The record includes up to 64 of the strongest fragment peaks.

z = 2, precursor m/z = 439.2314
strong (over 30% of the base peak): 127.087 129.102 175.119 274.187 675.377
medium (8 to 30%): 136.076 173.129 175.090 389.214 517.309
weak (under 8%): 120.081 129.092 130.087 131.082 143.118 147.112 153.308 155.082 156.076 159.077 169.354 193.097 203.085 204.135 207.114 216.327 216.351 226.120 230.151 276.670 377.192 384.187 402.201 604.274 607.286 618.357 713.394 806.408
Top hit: AMGTKDVR
ID confidence: secure, 99%
Formula: C35H64N12O12S; Precursor mass error: -0.6 ppm; Share of listed intensity explained: 51%; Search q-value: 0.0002
Assigned peaks: y1 at 175.12, y2 at 274.19, y3 at 389.21, y4 at 517.31, y5 at 618.36, y6 at 675.38, b2 at 203.09, b6 at 604.27, a2 at 175.09, internal GT-CO at 131.08, internal GT at 159.08, internal TK at 230.15, internal GTKD at 402.20

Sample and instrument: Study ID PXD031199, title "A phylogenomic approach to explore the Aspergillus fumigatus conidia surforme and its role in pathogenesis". Experimental condition: material: conidial surface peptides (trypsin shaving); medium: potato dextrose agar. Enzymatic digestion was performed using trypsin. Mass spectrometer used: Q Exactive HF.